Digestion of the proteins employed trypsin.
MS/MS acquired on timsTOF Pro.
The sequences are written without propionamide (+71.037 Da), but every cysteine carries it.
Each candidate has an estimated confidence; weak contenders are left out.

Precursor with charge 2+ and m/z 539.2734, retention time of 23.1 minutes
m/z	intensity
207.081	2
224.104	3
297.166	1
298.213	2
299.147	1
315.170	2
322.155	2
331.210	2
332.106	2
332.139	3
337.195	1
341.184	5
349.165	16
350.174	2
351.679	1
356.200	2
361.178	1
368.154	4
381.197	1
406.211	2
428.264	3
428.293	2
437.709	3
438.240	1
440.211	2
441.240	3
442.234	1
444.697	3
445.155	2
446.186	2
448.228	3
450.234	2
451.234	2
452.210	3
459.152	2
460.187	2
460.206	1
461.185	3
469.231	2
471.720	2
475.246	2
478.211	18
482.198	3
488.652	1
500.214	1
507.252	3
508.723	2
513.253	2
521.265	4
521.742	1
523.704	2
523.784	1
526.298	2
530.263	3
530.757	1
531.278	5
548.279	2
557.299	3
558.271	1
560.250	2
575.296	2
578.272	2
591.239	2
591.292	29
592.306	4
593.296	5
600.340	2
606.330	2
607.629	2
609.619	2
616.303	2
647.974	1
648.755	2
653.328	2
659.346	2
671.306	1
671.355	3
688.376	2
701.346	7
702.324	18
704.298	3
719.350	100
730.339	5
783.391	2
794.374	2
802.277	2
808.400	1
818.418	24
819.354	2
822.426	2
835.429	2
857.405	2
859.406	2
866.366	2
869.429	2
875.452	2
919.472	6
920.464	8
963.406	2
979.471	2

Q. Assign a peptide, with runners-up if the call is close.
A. GTTVQLECR, 99%

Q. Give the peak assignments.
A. y5 (719.350) | y4 (591.292) | y6 (818.418) | y5-NH3 (702.324) | y3 (478.211) | y2 (349.165) | y5-H2O (701.346) | y7 (919.472) | b4-H2O (341.184) | y2-NH3 (332.139) | y3-NH3 (461.185) | precursor-H2O(2+) (530.263) | y7-H2O(2+) (451.234) | b6 (600.340) | precursor-NH3(2+) (530.757)

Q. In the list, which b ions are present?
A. b6.